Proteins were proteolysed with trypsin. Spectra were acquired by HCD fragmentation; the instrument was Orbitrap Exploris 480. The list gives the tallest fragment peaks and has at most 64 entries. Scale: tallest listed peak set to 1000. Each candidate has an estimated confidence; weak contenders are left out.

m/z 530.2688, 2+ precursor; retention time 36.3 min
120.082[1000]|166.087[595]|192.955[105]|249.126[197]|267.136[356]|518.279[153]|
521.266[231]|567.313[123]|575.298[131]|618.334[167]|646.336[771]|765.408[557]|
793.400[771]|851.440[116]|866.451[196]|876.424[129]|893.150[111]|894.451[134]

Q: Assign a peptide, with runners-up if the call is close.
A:
1) VRFDGAFTF	high

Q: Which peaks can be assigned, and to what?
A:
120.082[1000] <immonium F>|166.087[595] <y1>|192.955[105] <unassigned>|249.126[197] <y2-18>|267.136[356] <y2>|518.279[153] <b4>|
521.266[231] <precursor-18^2>|567.313[123] <unassigned>|575.298[131] <b5>|618.334[167] <unassigned>|646.336[771] <b6>|765.408[557] <a7>|
793.400[771] <b7>|851.440[116] <unassigned>|866.451[196] <unassigned>|876.424[129] <unassigned>|893.150[111] <unassigned>|894.451[134] <b8>

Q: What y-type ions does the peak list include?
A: y1 and y2.

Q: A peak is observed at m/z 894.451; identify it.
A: The peak at m/z 894.451 is the ion b8, which here means the first 8 residues (VRFDGAFT), charge 1+.